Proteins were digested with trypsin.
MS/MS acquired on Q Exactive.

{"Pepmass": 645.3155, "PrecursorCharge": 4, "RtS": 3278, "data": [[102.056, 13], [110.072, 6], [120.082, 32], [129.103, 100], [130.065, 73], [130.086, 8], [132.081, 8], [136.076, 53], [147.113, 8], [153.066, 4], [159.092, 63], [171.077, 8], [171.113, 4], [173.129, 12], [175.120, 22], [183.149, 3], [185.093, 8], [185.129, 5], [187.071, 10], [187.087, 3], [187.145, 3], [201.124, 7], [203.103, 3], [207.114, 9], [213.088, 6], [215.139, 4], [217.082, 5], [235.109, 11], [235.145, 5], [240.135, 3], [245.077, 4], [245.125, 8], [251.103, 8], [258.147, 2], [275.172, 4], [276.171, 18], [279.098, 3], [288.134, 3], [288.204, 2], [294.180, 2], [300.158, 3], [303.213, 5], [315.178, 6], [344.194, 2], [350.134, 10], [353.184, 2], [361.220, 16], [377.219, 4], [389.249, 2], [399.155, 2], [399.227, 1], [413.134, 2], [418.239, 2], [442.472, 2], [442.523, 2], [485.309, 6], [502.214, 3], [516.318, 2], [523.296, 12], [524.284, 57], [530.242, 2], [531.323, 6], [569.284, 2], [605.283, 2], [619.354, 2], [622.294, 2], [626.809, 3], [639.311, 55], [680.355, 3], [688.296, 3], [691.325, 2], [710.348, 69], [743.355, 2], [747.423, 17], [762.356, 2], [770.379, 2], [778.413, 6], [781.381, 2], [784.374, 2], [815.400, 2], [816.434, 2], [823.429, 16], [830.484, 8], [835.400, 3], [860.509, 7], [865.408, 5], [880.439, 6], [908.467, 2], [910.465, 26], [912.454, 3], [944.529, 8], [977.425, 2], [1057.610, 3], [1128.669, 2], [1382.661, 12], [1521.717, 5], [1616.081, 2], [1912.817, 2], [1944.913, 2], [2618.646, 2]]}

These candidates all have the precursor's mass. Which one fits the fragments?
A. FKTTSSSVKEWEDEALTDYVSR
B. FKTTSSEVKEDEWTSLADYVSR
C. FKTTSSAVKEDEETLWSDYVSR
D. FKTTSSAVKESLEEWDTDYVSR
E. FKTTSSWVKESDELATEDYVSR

Option: B; peptide: FKTTSSEVKEDEWTSLADYVSR. Series b and y, matched ions: 6 for A, 14 for B, 6 for C, 6 for D and 6 for E.

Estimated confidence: almost certain, 99%
What each peak is: 710.348 y6 | 159.092 imm W | 524.284 y4 | 639.311 y5 | 136.076 imm Y | 120.082 imm F | 910.465 y8 | 175.120 y1 | 276.171 b2 | 361.220 y3 | 823.429 y7 | 102.056 imm E | 173.129 int SL-CO | 187.071 int AD | 350.134 int ADY | 245.125 y2-NH3 | 251.103 int DY-CO | 185.093 int TT-H2O | 201.124 int SL | 880.439 b8 | 185.129 int LA | 217.082 int SE | 245.077 int ED | 377.219 b3 | 502.214 int KEDE | 279.098 int DY | 300.158 int LAD | 288.134 int WT | 626.809 b11++ | 240.135 int KE-H2O | 203.103 int TT | 258.147 int KE | 784.374 b13++ | 344.194 y3-NH3 | 781.381 b7 | 691.325 b12++